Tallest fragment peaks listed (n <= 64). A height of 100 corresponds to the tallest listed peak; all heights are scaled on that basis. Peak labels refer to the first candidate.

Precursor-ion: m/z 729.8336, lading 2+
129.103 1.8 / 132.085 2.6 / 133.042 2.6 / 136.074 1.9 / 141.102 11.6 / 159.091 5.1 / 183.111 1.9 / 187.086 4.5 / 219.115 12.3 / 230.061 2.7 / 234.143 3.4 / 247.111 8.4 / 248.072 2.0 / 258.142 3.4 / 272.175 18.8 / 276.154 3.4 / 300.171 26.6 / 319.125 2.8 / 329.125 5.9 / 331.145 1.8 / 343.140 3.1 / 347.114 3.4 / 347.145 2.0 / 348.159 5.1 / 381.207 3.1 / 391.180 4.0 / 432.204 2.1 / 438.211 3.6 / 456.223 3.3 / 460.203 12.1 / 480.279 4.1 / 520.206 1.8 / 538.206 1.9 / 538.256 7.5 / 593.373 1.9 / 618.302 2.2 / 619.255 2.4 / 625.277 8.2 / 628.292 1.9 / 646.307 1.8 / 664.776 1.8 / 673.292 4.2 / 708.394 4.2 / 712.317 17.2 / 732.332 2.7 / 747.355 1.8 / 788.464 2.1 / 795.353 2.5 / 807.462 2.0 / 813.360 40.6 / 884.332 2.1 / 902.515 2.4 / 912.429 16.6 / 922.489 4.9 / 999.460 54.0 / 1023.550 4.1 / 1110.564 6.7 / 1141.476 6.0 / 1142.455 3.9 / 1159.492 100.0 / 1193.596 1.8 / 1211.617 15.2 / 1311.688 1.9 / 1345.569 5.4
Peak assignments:
276.154	y2
391.180	y3
538.256	y4
625.277	y5
712.317	y6
813.360	y7
912.429	y8
999.460	y9
1159.492	y10
1345.569	y11
673.292	y11^2
300.171	b2
460.203	b3
646.307	b5
747.355	b6
129.103	y1-H2O
258.142	y2-H2O
795.353	y7-H2O
1141.476	y10-H2O
1142.455	y10-NH3
664.776	y11-NH3^2
628.292	b5-H2O
272.175	a2
432.204	a3
618.302	a5
347.114	int WC(+57.02)
133.042	imm C(cam)
159.091	imm W
Hits:
* LWC(+57.02)SVTSSFDEK, probability 0.99
PTMs: carbamidomethylation on C3 | Formula: C64H95N15O22S | Precursor error: +2.0 ppm | Matched intensity: 71% | Bond coverage: 10 of 11 | Protein: Epididymal sperm-binding protein 1 (ELSPBP1, Q7YR83) | Species: Sus scrofa

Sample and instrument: Species of origin: Sus scrofa domesticus. The sample: material: spermatozoa. Digestion was done with trypsin. Instrument for these spectra: TripleTOF 5600.